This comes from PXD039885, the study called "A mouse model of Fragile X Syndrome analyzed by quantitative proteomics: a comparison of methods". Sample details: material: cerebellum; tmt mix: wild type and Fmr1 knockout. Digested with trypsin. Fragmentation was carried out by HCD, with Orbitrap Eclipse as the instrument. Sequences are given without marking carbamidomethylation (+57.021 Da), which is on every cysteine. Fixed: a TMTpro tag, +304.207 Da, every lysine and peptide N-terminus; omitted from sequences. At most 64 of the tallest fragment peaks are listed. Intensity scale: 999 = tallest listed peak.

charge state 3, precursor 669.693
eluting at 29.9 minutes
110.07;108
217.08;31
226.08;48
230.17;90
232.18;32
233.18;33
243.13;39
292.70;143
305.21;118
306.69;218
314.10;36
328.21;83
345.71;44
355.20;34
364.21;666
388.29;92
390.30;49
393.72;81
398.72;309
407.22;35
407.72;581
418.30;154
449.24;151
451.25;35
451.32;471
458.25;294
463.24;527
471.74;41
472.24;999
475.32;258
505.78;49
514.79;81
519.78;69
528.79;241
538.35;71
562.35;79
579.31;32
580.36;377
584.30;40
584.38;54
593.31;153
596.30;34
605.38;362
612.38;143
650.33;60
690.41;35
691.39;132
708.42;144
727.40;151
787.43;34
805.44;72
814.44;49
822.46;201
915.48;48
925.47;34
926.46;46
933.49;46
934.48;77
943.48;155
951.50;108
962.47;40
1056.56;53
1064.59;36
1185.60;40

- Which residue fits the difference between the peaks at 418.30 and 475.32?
  Measured gap 57.02 versus residue mass 57.02: a match to glycine (G).

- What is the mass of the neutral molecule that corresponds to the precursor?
  Multiplying (m/z − 1.00728) by 3 gives a neutral mass of 2006.057 Da.

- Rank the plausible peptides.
  1) IGHDSELENQEK, very strong, 99%

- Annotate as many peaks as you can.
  [(451.32, "y1 +K"), (580.36, "y2 +E"), (708.42, "y3 +Q"), (822.46, "y4 +N"), (951.50, "y5 +E"), (1064.59, "y6 +L"), (418.30, "b1 +I"), (475.32, "b2 +G"), (612.38, "b3 +H"), (306.69, "b3(2+)"), (727.40, "b4 +D"), (364.21, "b4(2+)"), (814.44, "b5 +S"), (407.72, "b5(2+)"), (943.48, "b6 +E"), (472.24, "b6(2+)"), (1056.56, "b7 +L"), (528.79, "b7(2+)"), (1185.60, "b8 +E"), (593.31, "b8(2+)"), (650.33, "b9(2+) +N"), (562.35, "y2-H2O"), (690.41, "y3-H2O"), (691.39, "y3-NH3"), (345.71, "y3-H2O(2+)"), (805.44, "y4-NH3"), (933.49, "y5-H2O"), (934.48, "y5-NH3"), (355.20, "b4-H2O(2+)"), (398.72, "b5-H2O(2+)"), (925.47, "b6-H2O"), (463.24, "b6-H2O(2+)"), (519.78, "b7-H2O(2+)"), (584.30, "b8-H2O(2+)"), (390.30, "a1"), (584.38, "a3"), (915.48, "a6"), (217.08, "internal-SE"), (243.13, "internal-EL"), (110.07, "H immonium"), (305.21, "intact tag")]

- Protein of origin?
  Cytoplasmic dynein 1 intermediate chain 1 (Dync1i1, O88485), residues 176 to 187.